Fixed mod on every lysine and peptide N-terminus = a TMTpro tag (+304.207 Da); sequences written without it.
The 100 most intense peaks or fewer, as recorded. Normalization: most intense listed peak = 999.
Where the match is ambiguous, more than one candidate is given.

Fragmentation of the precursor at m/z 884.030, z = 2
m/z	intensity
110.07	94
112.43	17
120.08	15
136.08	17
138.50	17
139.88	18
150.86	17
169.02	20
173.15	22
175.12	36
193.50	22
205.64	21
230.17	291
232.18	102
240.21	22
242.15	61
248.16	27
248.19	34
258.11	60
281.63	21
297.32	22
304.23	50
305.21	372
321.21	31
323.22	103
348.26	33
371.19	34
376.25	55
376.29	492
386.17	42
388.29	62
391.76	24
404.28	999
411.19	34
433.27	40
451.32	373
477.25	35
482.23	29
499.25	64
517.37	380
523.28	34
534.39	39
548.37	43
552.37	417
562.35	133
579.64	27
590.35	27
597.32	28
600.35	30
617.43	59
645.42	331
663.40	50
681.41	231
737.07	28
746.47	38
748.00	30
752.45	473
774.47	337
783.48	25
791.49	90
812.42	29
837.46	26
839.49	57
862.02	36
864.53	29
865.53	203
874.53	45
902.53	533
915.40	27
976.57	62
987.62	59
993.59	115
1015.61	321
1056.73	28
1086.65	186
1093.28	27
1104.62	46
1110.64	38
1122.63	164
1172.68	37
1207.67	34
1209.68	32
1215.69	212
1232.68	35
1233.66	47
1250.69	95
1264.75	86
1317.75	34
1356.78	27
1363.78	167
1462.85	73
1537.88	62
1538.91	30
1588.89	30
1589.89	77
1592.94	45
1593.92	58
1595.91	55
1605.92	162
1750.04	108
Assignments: 451.32 [y1]; 552.37 [y2]; 681.41 [y3]; 752.45 [y4]; 865.53 [y5]; 433.27 [y5(2+)]; 993.59 [y6]; 1122.63 [y7]; 1250.69 [y8]; 1363.78 [y9]; 404.28 [b1]; 517.37 [b2]; 645.42 [b3]; 774.47 [b4]; 902.53 [b5]; 1015.61 [b6]; 1086.65 [b7]; 1215.69 [b8]; 663.40 [y3-18]; 976.57 [y6-17]; 1104.62 [y7-18]; 1232.68 [y8-18]; 1233.66 [y8-17]; 376.29 [a1]; 617.43 [a3]; 746.47 [a4]; 874.53 [a5]; 987.62 [a6]; 242.15 [internal-LQ]; 258.11 [internal-QE]; 371.19 [internal-LQE]; 386.17 [internal-QEQ]; 499.25 [internal-LQEQ]; 305.21 [intact tag]
Proposed peptide: VLQEQIAETK
Probability: 99%
Other candidates: -
Mods: only the fixed ones; Matched intensity: 70%; From protein: GRIP and coiled-coil domain-containing protein 1 (Gcc1, Q9D4H2); Taxon: Mus musculus; Neutral mass: 1766.045 Da; Stretches of unproven order: none

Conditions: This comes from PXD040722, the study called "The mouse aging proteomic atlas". Sample: Mus musculus. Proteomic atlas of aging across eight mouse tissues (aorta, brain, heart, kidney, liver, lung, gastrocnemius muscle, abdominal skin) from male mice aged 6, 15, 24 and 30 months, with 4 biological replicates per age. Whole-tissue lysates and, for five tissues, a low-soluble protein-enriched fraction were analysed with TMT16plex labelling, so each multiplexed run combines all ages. Sample conditions: strain: C57BL/6J; genotype: wild type; mixed in run: ages 6, 15, 24 and 30 months. Protease: trypsin. Instrument | Orbitrap Fusion Lumos.